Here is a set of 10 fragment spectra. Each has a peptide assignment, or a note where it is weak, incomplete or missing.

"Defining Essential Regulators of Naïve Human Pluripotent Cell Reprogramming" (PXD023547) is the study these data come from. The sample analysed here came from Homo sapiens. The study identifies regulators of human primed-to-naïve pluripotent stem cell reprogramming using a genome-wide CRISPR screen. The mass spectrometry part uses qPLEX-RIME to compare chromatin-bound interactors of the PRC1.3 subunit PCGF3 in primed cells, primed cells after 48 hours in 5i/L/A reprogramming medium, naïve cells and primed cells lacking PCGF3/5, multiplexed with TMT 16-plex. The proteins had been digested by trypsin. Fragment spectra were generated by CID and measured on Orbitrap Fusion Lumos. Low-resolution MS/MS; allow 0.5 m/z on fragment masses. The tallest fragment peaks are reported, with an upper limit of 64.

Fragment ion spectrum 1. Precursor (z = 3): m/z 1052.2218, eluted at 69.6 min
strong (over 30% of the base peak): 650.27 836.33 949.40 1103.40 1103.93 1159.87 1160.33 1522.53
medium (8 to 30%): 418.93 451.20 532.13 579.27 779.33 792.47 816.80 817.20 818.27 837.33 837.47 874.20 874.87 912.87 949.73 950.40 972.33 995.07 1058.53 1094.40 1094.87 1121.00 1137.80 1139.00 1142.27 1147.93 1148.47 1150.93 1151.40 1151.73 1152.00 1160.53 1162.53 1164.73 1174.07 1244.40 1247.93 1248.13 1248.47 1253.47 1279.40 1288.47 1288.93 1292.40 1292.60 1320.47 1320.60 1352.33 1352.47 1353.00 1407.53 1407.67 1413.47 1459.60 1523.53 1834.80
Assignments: none made
Peptide: no peptide assigned
Measured neutral mass: 3153.644 Da

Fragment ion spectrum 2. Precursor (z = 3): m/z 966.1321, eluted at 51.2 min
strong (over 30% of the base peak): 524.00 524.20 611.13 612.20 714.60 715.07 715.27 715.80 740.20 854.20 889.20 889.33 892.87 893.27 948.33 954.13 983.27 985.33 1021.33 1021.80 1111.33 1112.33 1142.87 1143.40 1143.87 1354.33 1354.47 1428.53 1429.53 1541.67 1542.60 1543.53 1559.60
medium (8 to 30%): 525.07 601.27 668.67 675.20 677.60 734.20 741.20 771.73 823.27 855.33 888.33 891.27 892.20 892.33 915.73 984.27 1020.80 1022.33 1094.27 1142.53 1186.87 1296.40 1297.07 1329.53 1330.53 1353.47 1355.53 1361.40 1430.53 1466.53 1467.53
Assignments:
y4	524.20
y5	611.13
y6	740.20
y7	854.20
y8	983.27
y9	1111.33
y10	1353.47
y10 2+	677.60
y11	1466.53
y11 2+	734.20
b3	675.20
b5	985.33
b7 2+	601.27
b8	1329.53
b9	1428.53
b10	1541.67
b10 2+	771.73
b11 2+	892.87
b13 2+	1021.33
b15 2+	1142.87
b18 2+	1296.40
y9-NH3	1094.27
y10-NH3 2+ or y10-H2O 2+	668.67
y4 iso1	525.07
y5 iso1	612.20
y7 iso1	855.33
y8 iso1	984.27
b8 iso1	1330.53
b9 iso1	1429.53
Peptide: [TMTpro]-QNQFYDTQVIK[Glutaryl]QENESGYER with an M+2 precursor
Certainty: 90%
Mods: a TMTpro tag on the N-terminus and glutarylation on K11 | Matched intensity: 43% | Taxon: Homo sapiens | Measured neutral mass: 2895.374 Da (M+2 peak) | Order not shown by the fragments: Q1-Q3, F4-Y5, D6-T7, G17-Y18, E19-R20

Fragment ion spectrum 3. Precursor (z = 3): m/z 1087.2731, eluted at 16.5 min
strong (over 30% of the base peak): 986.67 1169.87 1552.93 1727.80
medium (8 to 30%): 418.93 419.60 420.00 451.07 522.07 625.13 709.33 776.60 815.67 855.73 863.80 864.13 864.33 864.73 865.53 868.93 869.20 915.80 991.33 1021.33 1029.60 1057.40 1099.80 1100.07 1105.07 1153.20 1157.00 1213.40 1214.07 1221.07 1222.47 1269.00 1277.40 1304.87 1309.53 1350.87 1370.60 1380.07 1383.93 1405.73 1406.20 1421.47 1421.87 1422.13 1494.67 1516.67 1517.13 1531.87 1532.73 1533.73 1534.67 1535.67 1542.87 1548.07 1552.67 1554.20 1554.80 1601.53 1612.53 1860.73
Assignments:
y12	1532.73
b10	1727.80
b15 2+	1099.80
b16 2+	1157.00
b17 2+	1213.40
b21 2+	1405.73
Peptide: [TMTpro]-N[Deamidated]GFIQSLK[TMTpro]DDPSQSANLLAEAK[TMTpro]
Certainty: 70%
Close rivals: [TMTpro]-NGFIQ[Deamidated]SLK[TMTpro]DDPSQSANLLAEAK[TMTpro] - 20%
Too few site-determining ions to place the modification firmly.
Taxon: Staphylococcus aureus | Measured neutral mass: 3258.797 Da

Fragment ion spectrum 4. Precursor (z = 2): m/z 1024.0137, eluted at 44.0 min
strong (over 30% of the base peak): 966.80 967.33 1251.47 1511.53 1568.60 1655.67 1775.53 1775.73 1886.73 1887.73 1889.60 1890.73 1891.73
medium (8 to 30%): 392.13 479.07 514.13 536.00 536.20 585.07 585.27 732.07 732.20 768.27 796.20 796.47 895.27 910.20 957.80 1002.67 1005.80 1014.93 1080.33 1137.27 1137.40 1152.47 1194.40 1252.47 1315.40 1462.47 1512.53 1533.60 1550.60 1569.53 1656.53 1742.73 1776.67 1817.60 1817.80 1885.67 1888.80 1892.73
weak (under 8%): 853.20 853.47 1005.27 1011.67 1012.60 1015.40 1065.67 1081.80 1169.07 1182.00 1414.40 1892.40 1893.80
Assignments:
y3	514.13
y4	585.27
y5	732.20
y6	895.27
y8	1080.33
y9	1137.40
y10	1194.40
y11	1251.47
y12	1414.40
y13	1511.53
y14	1568.60
y15	1655.67
b1	392.13
b2	479.07
b3	536.20
b5	796.20
b6	853.20
b7	910.20
b8	967.33
b10	1152.47
b11	1315.40
b12	1462.47
b13	1533.60
b14	1775.73
y7-H2O	1005.27
y14-H2O	1550.60
a5	768.27
precursor-H2O 2+	1014.93
y11 iso1	1252.47
y13 iso1	1512.53
y14 iso1	1569.53
y15 iso1	1656.53
b14 iso1	1776.67
Peptide: [TMTpro]-SSGPYGGGGQYFAK[Glutaryl]PR
Certainty: 90%
Mods: a TMTpro tag on the N-terminus and glutarylation on K14 | Matched intensity: 50% | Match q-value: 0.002 | Taxon: Homo sapiens | Measured neutral mass: 2046.013 Da | Order not shown by the fragments: G9-Q10, P15-R16

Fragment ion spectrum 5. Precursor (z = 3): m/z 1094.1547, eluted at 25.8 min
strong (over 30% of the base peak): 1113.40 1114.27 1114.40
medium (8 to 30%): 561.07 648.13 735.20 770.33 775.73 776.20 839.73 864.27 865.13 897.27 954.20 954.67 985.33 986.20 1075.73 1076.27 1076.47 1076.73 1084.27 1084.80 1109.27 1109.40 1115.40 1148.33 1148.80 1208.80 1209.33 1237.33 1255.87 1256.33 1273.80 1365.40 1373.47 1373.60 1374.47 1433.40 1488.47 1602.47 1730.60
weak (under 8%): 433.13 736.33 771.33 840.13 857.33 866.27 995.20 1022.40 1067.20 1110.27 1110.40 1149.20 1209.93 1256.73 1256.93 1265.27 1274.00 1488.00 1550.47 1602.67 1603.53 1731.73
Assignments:
y6	561.07
y7	648.13
y8	735.20
y9	864.27
y10	995.20
y11	1109.27
y12	1237.33
y13	1365.40
y15	1550.47
y15 2+	776.20
y16 2+	839.73
y17 2+	897.27
y18 2+	954.67
y20 2+	1084.80
y21 2+	1148.80
y23 2+	1256.33
b1	433.13
b4	770.33
b5	857.33
b6	985.33
b7	1113.40
b9	1373.47
b11	1602.47
b12	1730.60
b15 2+	1022.40
b18 2+	1209.33
b19 2+	1273.80
y8 iso1	736.33
b4 iso1	771.33
y9 iso1	865.13
b6 iso1	986.20
b7 iso1	1114.27
b12 iso1	1731.73
Peptide: [TMTpro]-QSSYSQQPYNN[Deamidated]QGQQQNMESSGSQGGR
Certainty: 40%
Close rivals: [TMTpro]-QSSYSQQPYN[Deamidated]NQGQQQNMESSGSQGGR - 35%; [TMTpro]-QSSYSQQ[Deamidated]PYNNQGQQQNMESSGSQGGR - 10%
Too few site-determining ions to place the modification firmly.
Taxon: Homo sapiens | Measured neutral mass: 3279.442 Da

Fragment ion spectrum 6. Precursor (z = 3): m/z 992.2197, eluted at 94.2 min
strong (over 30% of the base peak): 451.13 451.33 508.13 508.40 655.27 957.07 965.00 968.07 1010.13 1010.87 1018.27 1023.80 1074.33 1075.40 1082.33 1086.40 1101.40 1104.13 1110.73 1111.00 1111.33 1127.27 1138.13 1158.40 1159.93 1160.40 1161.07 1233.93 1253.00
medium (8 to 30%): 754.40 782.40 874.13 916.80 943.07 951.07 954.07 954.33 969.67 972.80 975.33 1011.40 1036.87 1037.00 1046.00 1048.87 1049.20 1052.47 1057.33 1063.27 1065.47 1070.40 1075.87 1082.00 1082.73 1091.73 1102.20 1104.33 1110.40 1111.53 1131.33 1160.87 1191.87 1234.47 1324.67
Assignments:
y1	451.13
y2	508.13
y3	655.27
y4	754.40
y16 2+	1091.73
b14 2+	954.07
b15 2+	1010.87
b16 2+	1075.40
b17 2+	1110.73
b18 2+	1160.40
b19 2+	1233.93
Peptide: [TMTpro]-LFIGGLNTETNEK[Glutaryl]ALEAVFGK[TMTpro] with an M+1 precursor
Certainty: 40%
Measured neutral mass: 2973.637 Da (M+1 peak)

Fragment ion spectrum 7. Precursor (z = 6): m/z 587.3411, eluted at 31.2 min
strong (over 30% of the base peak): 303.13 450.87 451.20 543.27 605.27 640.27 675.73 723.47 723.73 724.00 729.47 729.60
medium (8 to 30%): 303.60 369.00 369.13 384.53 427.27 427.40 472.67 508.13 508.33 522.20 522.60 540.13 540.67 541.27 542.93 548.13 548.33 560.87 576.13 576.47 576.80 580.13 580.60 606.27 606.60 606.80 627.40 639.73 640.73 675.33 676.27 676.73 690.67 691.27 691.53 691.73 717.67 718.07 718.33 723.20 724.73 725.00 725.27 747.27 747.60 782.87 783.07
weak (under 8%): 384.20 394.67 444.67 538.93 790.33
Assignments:
y1	451.20
y2	508.33
y3	605.27
y3 2+	303.13
y11 3+	723.47
b6 2+	640.27
b7 2+	675.73
b5 2+ or y5 2+	576.47
y3 iso1	606.27
Peptide: [TMTpro]-K[TMTpro]LN[Deamidated]DAQAPK[TMTpro]EEDNNK[TMTpro]PGK[TMTpro] with an M+1 precursor
Certainty: 55%
Close rivals: [TMTpro]-K[TMTpro]LNDAQ[Deamidated]APK[TMTpro]EEDNNK[TMTpro]PGK[TMTpro] with an M+1 precursor - 15%; [TMTpro]-K[TMTpro]LNDAQAPK[TMTpro]EEDN[Deamidated]NK[TMTpro]PGK[TMTpro] with an M+1 precursor - 10%; [TMTpro]-K[TMTpro]LNDAQAPK[TMTpro]EEDNN[Deamidated]K[TMTpro]PGK[TMTpro] with an M+1 precursor - 5%
Taxon: Staphylococcus aureus | Measured neutral mass: 3518.003 Da (M+1 peak)

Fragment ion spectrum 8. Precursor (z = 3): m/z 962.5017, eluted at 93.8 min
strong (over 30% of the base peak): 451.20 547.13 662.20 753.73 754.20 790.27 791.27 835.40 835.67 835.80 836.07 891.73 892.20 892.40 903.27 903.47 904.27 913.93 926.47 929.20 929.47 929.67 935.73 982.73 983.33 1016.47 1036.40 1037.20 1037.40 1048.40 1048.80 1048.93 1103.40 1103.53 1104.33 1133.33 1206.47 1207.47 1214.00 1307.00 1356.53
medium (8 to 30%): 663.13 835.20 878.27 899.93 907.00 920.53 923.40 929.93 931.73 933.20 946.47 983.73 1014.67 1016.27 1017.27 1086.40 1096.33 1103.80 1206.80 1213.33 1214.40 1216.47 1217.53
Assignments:
y5	547.13
y6	662.20
y7	790.27
y8	903.27
y9	1016.47
y10	1103.40
y11	1216.47
b5	923.40
b6	1036.40
b8	1206.47
b11 2+	753.73
b12 2+	835.80
b13 2+	892.40
b14 2+	935.73
b16 2+	1048.80
b19 2+	1214.00
b21 2+	1307.00
b22 2+	1356.53
y10-NH3	1086.40
y6 iso1	663.13
y7 iso1	791.27
b6 iso1	1037.20
y11 iso1	1217.53
Peptide: [TMTpro]-N[Deamidated]DFQLIGIQDGYLSLLQDSGEVR
Certainty: 65%
Close rivals: [TMTpro]-NDFQ[Deamidated]LIGIQDGYLSLLQDSGEVR - 20%
Too few site-determining ions to place the modification firmly.
Taxon: Homo sapiens | Measured neutral mass: 2884.483 Da

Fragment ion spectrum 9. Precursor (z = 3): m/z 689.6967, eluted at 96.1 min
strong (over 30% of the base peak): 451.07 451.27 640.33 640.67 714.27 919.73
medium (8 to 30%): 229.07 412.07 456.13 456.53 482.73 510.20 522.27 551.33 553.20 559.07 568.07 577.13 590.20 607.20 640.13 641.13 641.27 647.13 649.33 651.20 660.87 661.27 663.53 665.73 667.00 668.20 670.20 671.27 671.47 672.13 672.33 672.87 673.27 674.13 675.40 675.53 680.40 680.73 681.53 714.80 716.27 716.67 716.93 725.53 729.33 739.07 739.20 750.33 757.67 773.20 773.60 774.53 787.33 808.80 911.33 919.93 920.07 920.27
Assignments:
y2	229.07
y4	456.13
y5	553.20
y6	640.33
y7	787.33
b9 2+	640.67
b10 2+	714.27
b14 2+	919.73
Peptide: [TMTpro]-ATENDIANFFSPLNPI
Certainty: 80%
Measured neutral mass: 2066.068 Da

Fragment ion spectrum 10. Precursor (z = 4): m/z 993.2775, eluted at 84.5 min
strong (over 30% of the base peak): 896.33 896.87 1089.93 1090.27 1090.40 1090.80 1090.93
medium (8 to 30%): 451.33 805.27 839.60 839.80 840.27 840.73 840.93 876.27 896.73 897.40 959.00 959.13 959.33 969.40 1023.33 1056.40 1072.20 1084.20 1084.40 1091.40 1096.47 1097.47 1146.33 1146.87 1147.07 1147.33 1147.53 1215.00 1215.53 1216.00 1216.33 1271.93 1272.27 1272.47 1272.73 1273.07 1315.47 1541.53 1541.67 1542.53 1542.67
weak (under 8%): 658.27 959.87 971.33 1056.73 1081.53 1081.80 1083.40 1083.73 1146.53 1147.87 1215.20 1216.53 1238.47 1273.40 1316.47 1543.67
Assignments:
y1	451.33
y7	1096.47
y16 2+	1090.40
y17 2+	1146.87
y18 2+	1215.53
y19 2+	1271.93
b4	805.27
b5	876.27
b6	1023.33
b8	1315.47
b8 2+	658.27
b10	1541.67
b11 2+	839.80
b12 2+	896.87
b18 2+	1238.47
b21 3+	959.00
y7 iso1	1097.47
b8 iso1	1316.47
b10 iso1	1542.53
Peptide: [TMTpro]-EQQN[Deamidated]AFYEILHLPNLTEEQRN[Deamidated]GFIQSLK[TMTpro]
Certainty: 35%
Close rivals: [TMTpro]-EQQ[Deamidated]NAFYEILHLPNLTEEQRN[Deamidated]GFIQSLK[TMTpro] - 15%; [TMTpro]-EQ[Deamidated]QNAFYEILHLPNLTEEQRN[Deamidated]GFIQSLK[TMTpro] - 15%; [TMTpro]-EQQN[Deamidated]AFYEILHLPN[Deamidated]LTEEQRNGFIQSLK[TMTpro] - 5%
Too few site-determining ions to place the modification firmly.
Measured neutral mass: 3969.081 Da